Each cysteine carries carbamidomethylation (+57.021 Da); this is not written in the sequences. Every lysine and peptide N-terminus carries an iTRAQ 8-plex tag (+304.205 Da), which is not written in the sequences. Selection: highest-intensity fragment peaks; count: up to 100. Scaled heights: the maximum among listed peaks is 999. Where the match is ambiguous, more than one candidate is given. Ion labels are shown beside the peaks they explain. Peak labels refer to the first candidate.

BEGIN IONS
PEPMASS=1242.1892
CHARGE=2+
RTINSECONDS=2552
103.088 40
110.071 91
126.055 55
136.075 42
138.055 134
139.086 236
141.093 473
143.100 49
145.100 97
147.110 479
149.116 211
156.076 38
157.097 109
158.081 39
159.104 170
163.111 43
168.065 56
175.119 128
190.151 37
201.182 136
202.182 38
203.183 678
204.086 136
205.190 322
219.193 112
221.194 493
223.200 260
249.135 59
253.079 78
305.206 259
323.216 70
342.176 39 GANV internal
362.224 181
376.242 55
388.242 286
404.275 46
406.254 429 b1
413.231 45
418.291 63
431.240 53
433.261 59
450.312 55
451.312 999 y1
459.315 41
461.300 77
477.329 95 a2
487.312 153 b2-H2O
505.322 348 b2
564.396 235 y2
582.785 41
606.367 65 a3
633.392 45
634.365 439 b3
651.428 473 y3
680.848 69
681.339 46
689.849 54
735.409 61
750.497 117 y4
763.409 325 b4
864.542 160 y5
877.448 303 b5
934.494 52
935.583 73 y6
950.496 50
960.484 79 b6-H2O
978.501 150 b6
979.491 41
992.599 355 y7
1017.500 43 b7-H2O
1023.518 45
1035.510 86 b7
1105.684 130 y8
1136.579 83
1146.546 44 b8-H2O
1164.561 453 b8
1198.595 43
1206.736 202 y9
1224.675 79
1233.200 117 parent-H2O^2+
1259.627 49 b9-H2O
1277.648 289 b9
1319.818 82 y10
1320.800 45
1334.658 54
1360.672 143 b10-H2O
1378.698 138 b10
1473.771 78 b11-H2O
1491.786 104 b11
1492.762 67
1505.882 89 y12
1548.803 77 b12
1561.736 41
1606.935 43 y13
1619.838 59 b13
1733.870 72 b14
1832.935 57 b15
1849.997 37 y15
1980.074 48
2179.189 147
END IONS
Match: TVEENTGEITLGANVSLK
Match probability: 99%
Alternative assignments: none
Modified residues: only the fixed ones | Molecular formula: C93[13C]14H183N27[15N]2O37 | Precursor error: -4.1 ppm | Matched intensity: 50% | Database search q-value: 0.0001 | Organism: Penaeus vannamei | Neutral mass: 2482.364 Da | Order not shown by the fragments: none

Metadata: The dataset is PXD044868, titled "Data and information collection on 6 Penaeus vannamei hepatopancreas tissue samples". The sample was sourced from Penaeus vannamei. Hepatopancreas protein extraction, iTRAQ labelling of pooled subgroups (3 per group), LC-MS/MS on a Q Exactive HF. Enzymatic digestion was performed using trypsin. Acquired on Q Exactive HF.